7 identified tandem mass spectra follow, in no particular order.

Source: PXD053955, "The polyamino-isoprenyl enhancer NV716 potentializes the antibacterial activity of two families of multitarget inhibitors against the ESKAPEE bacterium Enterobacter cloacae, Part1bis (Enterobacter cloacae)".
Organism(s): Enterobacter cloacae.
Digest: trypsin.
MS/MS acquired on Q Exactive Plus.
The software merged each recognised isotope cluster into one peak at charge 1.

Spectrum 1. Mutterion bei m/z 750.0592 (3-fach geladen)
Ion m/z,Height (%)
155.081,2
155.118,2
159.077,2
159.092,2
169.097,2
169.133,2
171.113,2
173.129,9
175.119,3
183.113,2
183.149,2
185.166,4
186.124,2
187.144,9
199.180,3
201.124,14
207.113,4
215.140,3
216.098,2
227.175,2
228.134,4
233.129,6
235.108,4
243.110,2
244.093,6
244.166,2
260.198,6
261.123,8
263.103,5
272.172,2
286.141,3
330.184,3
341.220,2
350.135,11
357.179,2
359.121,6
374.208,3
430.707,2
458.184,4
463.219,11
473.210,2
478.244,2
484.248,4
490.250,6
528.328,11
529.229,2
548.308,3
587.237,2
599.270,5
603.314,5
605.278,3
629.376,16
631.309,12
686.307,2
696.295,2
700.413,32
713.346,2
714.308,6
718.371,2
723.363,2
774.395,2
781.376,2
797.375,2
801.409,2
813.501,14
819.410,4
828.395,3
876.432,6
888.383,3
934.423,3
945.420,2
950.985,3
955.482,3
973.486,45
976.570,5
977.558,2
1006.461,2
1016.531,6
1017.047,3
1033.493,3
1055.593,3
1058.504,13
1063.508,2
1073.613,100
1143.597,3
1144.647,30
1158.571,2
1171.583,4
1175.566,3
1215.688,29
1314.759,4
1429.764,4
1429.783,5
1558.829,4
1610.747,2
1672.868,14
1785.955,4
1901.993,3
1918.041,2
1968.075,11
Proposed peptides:
#1 LSFDINEDVAAPYIATGARPK (0.99)
Modifications: none; Calculated monoisotopic mass: 2247.1535 Da; Precursor error: +1.0 ppm; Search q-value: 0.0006
Fragment assignments:
mz,ion
1073.61,y(10)
700.41,y(7)
1144.65,y(11)
1215.69,y(12)
629.38,y(6)
1672.87,y(16)
813.50,y(8)
201.12,b(2)
463.22,b(4)
350.14,int SFD
528.33,y(5)
173.13,a(2)
261.12,int PY
359.12,int NED
233.13,int PY-CO
244.09,int NE
1429.78,y(14)
603.31,int PYIATG
263.10,int FD
976.57,y(9)
1785.96,y(17)
228.13,int IN
1558.83,y(15)
207.11,int SF-CO
1314.76,y(13)
235.11,int SF
934.42,b(8)
330.18,b(3)-H2O
1033.49,b(9)
374.21,int PYI
950.99,y(18)++
1055.59,y(10)-H2O
286.14,int DVA
1175.57,b(11)
171.11,int VA
169.10,int AP
183.11,b(2)-H2O
357.18,int INE
216.10,int NE-CO
244.17,y(2)
159.08,int TG

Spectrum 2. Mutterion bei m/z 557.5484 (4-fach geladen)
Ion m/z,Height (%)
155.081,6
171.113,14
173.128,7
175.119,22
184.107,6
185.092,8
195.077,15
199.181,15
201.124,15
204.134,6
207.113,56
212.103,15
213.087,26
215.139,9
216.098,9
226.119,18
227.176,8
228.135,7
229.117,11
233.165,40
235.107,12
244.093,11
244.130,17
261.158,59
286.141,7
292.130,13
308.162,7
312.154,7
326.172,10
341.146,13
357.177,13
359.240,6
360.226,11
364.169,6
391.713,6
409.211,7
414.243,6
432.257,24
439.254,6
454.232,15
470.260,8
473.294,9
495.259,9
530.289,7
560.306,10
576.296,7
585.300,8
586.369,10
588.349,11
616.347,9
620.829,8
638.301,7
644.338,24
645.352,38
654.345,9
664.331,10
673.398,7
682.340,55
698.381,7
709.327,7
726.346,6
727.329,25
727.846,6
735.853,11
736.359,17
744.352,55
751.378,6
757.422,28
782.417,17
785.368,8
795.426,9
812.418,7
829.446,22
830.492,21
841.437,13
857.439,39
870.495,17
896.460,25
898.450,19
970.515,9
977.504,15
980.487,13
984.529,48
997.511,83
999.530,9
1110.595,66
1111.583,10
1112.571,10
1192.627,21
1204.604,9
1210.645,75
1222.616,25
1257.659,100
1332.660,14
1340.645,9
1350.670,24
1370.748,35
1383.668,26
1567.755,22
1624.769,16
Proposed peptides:
#1 LDKDSQGLIFLTNHGDLVNK (0.99)
Modifications: none; Calculated monoisotopic mass: 2226.1644 Da; Precursor error: +0.0 ppm; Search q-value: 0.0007
Fragment assignments:
mz,ion
1257.66,y(11)
997.51,y(9)
1110.60,y(10)
261.16,y(2)
744.35,b(7)
857.44,b(8)
645.35,y(6)
1370.75,y(12)
896.46,y(8)
727.33,b(7)-NH3
829.45,a(8)
244.13,y(2)-NH3
782.42,y(7)
201.12,a(2)
454.23,b(4)-H2O
980.49,y(9)-NH3
229.12,b(2)
360.23,y(3)
970.52,b(9)
620.83,y(11)-NH3++
286.14,int GDL
726.35,b(7)-H2O
391.71,y(7)++
364.17,b(7)-NH3++

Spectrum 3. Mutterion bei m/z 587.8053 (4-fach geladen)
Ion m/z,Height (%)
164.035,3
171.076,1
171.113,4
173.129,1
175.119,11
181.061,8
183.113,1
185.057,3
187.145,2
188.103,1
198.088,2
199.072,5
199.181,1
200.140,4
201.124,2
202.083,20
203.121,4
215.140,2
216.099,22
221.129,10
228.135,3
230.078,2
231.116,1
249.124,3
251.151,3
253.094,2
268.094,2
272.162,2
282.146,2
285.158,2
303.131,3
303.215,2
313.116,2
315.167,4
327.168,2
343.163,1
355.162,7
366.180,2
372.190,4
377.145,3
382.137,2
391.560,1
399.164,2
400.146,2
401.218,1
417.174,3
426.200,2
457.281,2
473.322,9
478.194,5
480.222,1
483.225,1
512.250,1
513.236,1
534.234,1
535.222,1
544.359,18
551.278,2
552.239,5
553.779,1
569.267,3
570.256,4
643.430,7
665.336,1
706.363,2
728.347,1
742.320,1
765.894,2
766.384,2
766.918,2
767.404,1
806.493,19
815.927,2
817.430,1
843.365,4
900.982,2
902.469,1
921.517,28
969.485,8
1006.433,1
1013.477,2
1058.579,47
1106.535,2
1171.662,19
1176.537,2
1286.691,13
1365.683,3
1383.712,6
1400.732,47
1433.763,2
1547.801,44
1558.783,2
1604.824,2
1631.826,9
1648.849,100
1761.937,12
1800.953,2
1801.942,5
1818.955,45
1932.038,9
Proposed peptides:
#1 SQSNLGITFNDLHDYVAGLKR (0.99)
Modifications: none; Calculated monoisotopic mass: 2347.1921 Da; Precursor error: +0.0 ppm; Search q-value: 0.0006
Fragment assignments:
mz,ion
1648.85,y(14)
1058.58,y(9)
1400.73,y(12)
1818.96,y(16)
1547.80,y(13)
921.52,y(8)
216.10,b(2)
202.08,int SN
1171.66,y(10)
806.49,y(7)
544.36,y(5)
1286.69,y(11)
1761.94,y(15)
175.12,y(1)
221.13,int TF-CO
473.32,y(4)
1932.04,y(17)
1631.83,y(14)-NH3
643.43,y(6)
1383.71,y(12)-NH3
199.07,b(2)-NH3
1801.94,y(16)-NH3
478.19,int TFND
570.26,b(6)-NH3
372.19,int SNLG
200.14,y(3)-NH3++
315.17,int SNL
171.11,int LG
228.14,int NL
249.12,int TF
377.15,int FND
303.13,b(3)
251.15,int LH
417.17,b(4)
569.27,b(6)-H2O
400.15,b(4)-NH3
253.09,int HD
198.09,b(2)-H2O
765.89,y(13)-NH3++
272.16,int GIT
815.93,y(14)-H2O++
303.22,y(2)
187.15,int IT-CO
399.16,b(4)-H2O
900.98,y(16)-H2O++
1800.95,y(16)-H2O
215.14,int IT
366.18,int DLH
285.16,int NLG
230.08,int ND
480.22,int NDLH
512.25,b(5)-H2O
513.24,b(5)-NH3
343.16,int NDL
188.10,a(2)

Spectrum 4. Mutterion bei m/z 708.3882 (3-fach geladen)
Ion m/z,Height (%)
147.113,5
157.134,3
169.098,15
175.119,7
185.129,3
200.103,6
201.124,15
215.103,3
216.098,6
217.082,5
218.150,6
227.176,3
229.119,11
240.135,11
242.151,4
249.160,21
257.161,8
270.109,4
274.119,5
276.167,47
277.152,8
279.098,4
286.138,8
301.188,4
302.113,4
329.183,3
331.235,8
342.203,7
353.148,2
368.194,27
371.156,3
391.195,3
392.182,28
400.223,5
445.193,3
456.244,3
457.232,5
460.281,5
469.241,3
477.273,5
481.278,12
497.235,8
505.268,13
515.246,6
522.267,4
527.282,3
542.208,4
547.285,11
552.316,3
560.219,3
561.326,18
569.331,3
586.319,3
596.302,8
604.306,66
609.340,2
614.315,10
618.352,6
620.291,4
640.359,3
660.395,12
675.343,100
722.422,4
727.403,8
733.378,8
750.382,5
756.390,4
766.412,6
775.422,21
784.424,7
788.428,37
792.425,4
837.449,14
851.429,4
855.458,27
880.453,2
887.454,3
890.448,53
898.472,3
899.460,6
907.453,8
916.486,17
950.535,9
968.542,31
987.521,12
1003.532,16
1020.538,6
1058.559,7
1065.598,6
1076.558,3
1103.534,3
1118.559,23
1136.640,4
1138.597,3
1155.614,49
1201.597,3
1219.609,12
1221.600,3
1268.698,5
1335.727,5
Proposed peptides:
#1 TGGLADVLGALPAAQIAGGVDTR (0.99)
Modifications: none; Calculated monoisotopic mass: 2122.1382 Da; Precursor error: +2.1 ppm; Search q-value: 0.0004
Fragment assignments:
mz,ion
675.34,y(7)
604.31,y(6)
1155.61,y(12)
276.17,y(2)
788.43,y(8)
968.54,b(11)
855.46,b(10)
368.19,int PAAQ
916.49,y(9)
169.10,int PA
837.45,b(10)-H2O
987.52,y(10)
481.28,int PAAQI
240.14,int PAA
547.29,y(5)
614.32,b(7)
950.54,b(11)-H2O
727.40,b(8)
596.30,b(7)-H2O
497.24,b(6)-H2O
175.12,y(1)
1058.56,y(11)
784.42,b(9)
216.10,b(3)
899.46,y(9)-NH3
515.25,b(6)
1065.60,b(12)
766.41,b(9)-H2O
200.10,int AQ
1268.70,y(13)
1335.73,b(15)
400.22,b(5)
217.08,int DT
242.15,int QI
301.19,a(4)
1136.64,b(13)
391.20,y(3)
185.13,int LA
552.32,int PAAQIA
329.18,b(4)
215.10,int DV
898.47,y(9)-H2O
1138.60,y(12)-NH3
586.32,a(7)
157.13,int LA-CO

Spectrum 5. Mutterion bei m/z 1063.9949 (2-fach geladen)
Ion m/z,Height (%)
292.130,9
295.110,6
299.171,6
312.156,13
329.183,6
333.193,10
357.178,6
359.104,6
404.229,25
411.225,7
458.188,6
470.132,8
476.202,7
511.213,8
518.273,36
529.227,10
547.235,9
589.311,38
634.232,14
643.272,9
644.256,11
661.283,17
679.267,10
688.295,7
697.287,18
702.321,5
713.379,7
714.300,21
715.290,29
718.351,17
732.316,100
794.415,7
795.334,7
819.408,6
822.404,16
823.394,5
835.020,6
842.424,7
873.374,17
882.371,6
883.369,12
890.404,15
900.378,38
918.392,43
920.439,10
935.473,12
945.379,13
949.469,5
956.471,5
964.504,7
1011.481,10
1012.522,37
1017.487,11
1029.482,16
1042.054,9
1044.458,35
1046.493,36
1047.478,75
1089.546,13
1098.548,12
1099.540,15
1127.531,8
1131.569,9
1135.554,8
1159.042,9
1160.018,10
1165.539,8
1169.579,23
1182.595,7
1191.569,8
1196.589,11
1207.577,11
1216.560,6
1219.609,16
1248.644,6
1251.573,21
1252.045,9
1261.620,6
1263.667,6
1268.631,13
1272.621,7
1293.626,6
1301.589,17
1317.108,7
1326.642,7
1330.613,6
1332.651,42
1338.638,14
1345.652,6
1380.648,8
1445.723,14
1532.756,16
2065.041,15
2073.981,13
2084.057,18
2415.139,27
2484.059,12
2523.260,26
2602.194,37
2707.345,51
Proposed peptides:
#1 FM[+15.9949]NDASIYAYLSM[+15.9949]QEAIK (0.90)
Modifications: oxidation on M2 and oxidation on M13; Calculated monoisotopic mass: 2125.9700 Da; Precursor error: +2.5 ppm; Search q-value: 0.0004
Fragment assignments:
mz,ion
1332.65,y(11)
1169.58,y(10)
718.35,y(6)-NH3
1532.76,y(13)
822.40,y(7)
1445.72,y(12)
1098.55,y(9)
935.47,y(8)
795.33,b(7)
295.11,b(2)

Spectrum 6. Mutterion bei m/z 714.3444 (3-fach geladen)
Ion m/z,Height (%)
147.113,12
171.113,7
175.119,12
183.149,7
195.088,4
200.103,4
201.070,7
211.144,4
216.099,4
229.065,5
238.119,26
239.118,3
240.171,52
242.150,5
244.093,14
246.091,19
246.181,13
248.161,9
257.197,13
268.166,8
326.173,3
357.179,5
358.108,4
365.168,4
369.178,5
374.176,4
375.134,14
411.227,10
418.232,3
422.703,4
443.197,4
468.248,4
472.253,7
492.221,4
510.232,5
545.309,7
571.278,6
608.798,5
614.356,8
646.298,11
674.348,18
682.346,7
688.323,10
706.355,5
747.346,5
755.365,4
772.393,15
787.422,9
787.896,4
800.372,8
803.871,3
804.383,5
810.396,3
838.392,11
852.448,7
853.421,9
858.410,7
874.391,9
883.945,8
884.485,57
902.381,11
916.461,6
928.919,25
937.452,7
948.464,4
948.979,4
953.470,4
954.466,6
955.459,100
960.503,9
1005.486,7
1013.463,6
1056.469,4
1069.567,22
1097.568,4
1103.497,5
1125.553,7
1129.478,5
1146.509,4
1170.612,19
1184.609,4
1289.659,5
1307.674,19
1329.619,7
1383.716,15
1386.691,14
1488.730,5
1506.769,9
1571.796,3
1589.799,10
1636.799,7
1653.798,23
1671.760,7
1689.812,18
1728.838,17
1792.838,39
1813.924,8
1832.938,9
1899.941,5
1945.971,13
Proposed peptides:
#1 MNELM[+15.9949]AQHTGQPLEQIER (0.99)
Modifications: oxidation on M5; Calculated monoisotopic mass: 2140.0041 Da; Precursor error: +3.4 ppm; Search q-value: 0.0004
Fragment assignments:
mz,ion
884.49,y(7)
1653.80,y(14)
1069.57,y(9)
246.09,b(2)
1170.61,y(10)
1307.67,y(11)
674.35,y(5)
375.13,b(3)
1945.97,y(17)-CH4SO
175.12,y(1)
1589.80,y(14)-CH4SO
1506.77,y(13)
883.95,y(15)++
545.31,y(4)
1005.49,y(17)++
229.07,b(2)-NH3
1129.48,b(10)
1289.66,y(11)-H2O
357.18,int NEL
358.11,b(3)-NH3
948.46,y(16)++
468.25,int QPLE

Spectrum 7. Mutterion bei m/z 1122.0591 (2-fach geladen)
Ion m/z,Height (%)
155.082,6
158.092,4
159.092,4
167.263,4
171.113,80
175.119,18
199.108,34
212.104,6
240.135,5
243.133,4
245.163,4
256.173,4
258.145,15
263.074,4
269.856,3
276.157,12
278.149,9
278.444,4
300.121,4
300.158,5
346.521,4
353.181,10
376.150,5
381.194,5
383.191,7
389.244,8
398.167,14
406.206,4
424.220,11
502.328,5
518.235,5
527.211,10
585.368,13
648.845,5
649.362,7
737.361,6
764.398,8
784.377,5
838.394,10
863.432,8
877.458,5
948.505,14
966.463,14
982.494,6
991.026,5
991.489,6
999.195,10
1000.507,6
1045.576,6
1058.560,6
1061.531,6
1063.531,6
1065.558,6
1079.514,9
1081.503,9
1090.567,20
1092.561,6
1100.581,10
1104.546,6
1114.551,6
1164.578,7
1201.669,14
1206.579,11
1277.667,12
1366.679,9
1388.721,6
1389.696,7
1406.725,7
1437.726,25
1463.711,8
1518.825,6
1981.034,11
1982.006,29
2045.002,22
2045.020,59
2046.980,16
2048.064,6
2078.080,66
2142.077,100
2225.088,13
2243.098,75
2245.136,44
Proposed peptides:
#1 TPPGAGDEIQLTDAIDM[+15.9949]LIEK (0.99)
Modifications: oxidation on M17; Calculated monoisotopic mass: 2242.1039 Da; Precursor error: -0.1 ppm; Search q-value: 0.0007
Fragment assignments:
mz,ion
2142.08,y(20)
171.11,a(2)
2078.08,y(20)-CH4SO
199.11,b(2)
2045.00,y(19)
258.15,y(2)-H2O
398.17,int PGAGD
966.46,b(10)
948.51,y(8)
1277.67,y(11)
276.16,y(2)
424.22,b(5)
527.21,int PGAGDE
353.18,b(4)
1100.58,y(10)-CH4SO
838.39,b(9)
278.15,b(3)-H2O
389.24,y(3)
764.40,y(6)
1164.58,y(10)
649.36,y(5)
1063.53,y(9)
1518.83,y(13)
1388.72,y(12)-NH3
1061.53,b(11)-H2O
877.46,y(7)
502.33,y(4)
300.16,int DAI
406.21,b(5)-H2O